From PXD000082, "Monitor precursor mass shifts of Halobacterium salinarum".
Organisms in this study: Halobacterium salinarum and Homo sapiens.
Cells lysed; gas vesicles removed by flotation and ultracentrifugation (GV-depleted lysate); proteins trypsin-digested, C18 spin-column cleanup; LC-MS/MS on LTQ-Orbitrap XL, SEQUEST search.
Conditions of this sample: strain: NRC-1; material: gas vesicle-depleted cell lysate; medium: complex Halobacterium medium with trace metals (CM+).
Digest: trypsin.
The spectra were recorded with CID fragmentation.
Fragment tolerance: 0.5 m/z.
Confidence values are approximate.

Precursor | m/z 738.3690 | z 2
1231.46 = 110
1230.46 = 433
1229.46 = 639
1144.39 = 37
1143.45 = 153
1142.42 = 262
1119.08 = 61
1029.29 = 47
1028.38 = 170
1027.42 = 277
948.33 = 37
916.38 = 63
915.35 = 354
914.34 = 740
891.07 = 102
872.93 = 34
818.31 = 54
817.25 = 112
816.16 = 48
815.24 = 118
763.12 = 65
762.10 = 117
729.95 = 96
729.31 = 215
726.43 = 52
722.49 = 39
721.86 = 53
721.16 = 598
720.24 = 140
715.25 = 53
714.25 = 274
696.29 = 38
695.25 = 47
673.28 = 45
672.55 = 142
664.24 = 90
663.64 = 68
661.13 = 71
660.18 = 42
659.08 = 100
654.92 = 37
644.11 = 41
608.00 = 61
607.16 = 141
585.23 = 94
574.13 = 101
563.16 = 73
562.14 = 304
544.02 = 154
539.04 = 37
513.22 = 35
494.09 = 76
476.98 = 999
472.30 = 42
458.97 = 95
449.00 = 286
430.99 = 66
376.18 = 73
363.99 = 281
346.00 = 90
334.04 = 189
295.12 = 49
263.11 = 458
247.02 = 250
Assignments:
- 247.02: y(2)
- 334.04: y(3)
- 430.99: y(4)-18
- 449.00: y(4)
- 544.02: y(5)-18
- 562.14: y(5)
- 563.16: y(5) isotope
- 585.23: b(5)
- 661.13: y(6)
- 714.25: b(6)
- 715.25: b(6) isotope
- 729.31: precursor-18^2+
- 762.10: y(7)
- 763.12: y(7) isotope
- 815.24: b(7)
- 816.16: b(7) isotope
- 914.34: b(8)
- 915.35: b(8) isotope
- 1027.42: b(9)
- 1028.38: b(9) isotope
- 1142.42: b(10)
- 1143.45: b(10) isotope
- 1229.46: b(11)
- 1230.46: b(11) isotope
Peptide: KEVDLETVLDSPM (99%)
Calculated monoisotopic mass: 1474.7225 Da
Explained intensity: 53%
From protein: 3-ketoacyl-CoA thiolase (acaB2, Q9HQZ8)
Residues: 184-196
Protein's organism: Halobacterium salinarum
Specificity: one end was not made by the enzyme